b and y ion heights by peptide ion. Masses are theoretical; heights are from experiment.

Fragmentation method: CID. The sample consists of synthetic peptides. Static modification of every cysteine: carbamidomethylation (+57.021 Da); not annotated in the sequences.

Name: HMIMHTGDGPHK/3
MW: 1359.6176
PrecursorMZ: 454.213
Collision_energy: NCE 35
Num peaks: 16
269.107 40 b2
325.649 60 b5^2
356.175 20 y7^2
376.173 60 b6^2
382.191 20 b3
438.246 50 y4
462.197 40 b8^2
490.707 10 b9^2
513.231 40 b4
546.766 40 y10^2
553.273 10 y5
607.763 100 b11^2
610.294 40 y6
612.287 40 y11^2
650.290 20 b5
711.342 40 y7

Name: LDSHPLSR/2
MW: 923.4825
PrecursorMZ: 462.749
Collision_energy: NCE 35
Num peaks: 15
175.119 3 y1
229.118 4 b2
262.151 3 y2
305.177 11 y5^2
316.150 1 b3
348.693 57 y6^2
375.235 2 y3
406.206 15 y7^2
453.209 67 b4
472.288 100 y4
609.347 6 y5
663.346 2 b6
696.379 9 y6
750.378 1 b7
811.406 2 y7

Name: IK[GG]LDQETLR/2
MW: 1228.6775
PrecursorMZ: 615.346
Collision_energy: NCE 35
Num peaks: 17
288.203 2 y2
356.229 17 b2
356.703 2 b5^2
389.251 8 y3
469.313 11 b3
471.748 2 b7^2
518.293 7 y4
558.804 45 y8^2
584.340 10 b4
646.352 19 y5
712.399 3 b5
761.379 33 y6
841.441 3 b6
874.463 100 y7
942.489 2 b7
1055.573 4 b8
1116.601 1 y8

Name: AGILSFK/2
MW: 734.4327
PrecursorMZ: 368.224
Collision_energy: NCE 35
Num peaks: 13
129.066 10 b2
147.113 3 y1
242.150 29 b3
294.181 6 y2
304.194 45 y5^2
332.705 2 y6^2
355.234 15 b4
381.213 47 y3
442.266 2 b5
494.297 100 y4
589.334 2 b6
607.381 30 y5
664.403 22 y6

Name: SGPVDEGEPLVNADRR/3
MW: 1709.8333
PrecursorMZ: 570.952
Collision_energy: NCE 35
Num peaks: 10
242.114 3 b3
341.182 6 b4
456.209 6 b5
470.770 6 y8^2
517.284 6 y4
563.802 26 y10^2
628.323 29 y11^2
685.837 100 y12^2
735.371 21 y13^2
783.897 18 y14^2